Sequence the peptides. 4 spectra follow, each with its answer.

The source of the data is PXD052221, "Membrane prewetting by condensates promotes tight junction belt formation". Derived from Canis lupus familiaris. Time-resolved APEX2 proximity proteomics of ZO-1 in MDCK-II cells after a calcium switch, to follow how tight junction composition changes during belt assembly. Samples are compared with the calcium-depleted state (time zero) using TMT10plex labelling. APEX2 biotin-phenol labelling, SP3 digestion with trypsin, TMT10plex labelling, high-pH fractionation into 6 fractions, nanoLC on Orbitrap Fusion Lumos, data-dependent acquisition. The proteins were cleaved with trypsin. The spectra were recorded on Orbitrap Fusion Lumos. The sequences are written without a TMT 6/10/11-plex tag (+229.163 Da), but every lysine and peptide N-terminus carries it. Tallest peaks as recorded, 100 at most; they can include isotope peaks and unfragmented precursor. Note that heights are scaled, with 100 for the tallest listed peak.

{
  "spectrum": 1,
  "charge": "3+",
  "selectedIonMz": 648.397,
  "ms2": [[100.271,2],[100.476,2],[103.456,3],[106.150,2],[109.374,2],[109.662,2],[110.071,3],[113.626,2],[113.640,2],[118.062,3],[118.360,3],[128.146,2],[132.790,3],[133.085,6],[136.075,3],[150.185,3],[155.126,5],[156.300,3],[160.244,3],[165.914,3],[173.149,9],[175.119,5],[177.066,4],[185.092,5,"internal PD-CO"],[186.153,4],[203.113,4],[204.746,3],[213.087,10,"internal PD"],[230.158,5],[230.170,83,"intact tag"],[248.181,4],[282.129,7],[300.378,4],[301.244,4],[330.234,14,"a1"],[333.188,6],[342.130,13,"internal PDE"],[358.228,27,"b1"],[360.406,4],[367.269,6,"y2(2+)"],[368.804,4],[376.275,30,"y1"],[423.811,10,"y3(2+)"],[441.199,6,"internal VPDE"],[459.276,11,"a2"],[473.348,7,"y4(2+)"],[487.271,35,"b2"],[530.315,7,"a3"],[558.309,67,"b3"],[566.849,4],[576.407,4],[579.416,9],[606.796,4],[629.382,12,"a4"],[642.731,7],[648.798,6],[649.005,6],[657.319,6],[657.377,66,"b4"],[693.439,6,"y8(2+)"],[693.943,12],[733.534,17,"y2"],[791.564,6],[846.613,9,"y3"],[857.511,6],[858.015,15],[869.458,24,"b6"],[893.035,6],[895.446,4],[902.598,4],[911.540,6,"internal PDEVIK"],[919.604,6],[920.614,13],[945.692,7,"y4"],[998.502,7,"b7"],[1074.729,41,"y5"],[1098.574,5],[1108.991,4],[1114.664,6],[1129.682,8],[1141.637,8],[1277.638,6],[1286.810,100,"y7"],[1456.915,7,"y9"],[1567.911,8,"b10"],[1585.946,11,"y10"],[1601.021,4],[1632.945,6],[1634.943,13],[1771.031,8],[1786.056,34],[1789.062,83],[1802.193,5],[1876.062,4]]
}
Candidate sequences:
- QEAVPDEVIKK (prob. 99%)
Measured neutral mass: 1942.169 Da

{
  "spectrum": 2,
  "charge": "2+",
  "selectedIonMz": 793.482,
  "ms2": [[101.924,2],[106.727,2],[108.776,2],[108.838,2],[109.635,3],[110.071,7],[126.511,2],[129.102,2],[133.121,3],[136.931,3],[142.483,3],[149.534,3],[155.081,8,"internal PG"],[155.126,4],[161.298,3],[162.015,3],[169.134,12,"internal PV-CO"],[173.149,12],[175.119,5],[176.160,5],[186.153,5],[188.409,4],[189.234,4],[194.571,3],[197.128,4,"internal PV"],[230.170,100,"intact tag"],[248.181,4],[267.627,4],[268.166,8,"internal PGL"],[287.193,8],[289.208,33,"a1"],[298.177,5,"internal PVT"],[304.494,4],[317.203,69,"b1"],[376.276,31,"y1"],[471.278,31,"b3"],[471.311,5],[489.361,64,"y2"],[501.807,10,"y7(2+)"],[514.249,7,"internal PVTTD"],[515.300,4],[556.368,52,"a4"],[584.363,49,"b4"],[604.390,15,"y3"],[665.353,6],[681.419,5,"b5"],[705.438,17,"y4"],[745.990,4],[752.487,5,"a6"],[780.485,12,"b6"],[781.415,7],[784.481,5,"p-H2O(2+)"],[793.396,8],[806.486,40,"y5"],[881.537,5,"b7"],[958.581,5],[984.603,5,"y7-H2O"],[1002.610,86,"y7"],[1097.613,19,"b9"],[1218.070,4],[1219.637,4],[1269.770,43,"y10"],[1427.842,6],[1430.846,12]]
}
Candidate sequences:
- SPGLPVTTDLK (prob. 99%)
Measured neutral mass: 1584.949 Da

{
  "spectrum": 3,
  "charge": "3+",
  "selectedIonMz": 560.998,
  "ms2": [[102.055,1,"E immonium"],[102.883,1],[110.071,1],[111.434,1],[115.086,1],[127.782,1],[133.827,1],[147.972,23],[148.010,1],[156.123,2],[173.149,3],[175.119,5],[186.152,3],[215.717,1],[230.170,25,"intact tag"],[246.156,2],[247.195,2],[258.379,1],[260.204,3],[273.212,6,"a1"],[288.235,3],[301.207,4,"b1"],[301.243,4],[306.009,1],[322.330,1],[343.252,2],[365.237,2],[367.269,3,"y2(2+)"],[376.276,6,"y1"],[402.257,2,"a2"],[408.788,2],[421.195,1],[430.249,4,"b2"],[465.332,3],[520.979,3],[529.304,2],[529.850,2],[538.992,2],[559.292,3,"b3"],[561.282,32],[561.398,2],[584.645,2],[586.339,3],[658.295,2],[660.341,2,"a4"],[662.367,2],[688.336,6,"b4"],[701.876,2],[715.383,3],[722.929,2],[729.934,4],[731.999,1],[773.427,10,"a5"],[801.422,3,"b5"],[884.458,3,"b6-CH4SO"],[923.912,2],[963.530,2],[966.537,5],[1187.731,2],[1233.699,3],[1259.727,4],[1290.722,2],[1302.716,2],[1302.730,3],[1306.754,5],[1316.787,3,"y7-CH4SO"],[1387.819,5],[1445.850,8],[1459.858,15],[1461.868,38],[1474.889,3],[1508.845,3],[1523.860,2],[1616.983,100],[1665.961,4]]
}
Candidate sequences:
- AEEEIM[+15.9949]KK (prob. 90%)
Measured neutral mass: 1679.972 Da

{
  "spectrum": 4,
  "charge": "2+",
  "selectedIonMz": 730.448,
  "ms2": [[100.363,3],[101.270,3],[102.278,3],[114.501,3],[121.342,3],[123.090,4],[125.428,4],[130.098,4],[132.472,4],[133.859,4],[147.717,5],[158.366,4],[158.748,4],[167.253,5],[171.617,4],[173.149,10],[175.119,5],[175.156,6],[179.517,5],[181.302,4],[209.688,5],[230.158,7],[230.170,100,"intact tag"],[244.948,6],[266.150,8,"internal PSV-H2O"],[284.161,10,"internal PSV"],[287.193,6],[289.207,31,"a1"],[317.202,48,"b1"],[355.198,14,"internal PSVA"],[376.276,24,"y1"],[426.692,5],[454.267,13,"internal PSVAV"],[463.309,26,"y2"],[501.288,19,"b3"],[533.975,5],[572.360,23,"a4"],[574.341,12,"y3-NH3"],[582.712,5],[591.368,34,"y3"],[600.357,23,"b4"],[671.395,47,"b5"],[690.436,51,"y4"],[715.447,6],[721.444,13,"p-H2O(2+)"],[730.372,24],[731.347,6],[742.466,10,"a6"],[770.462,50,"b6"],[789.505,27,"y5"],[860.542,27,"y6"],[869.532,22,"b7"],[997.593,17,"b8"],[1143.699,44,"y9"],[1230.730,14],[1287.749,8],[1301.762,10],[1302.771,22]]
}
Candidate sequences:
- SPSVAVVQSK (prob. 99%)
Measured neutral mass: 1458.881 Da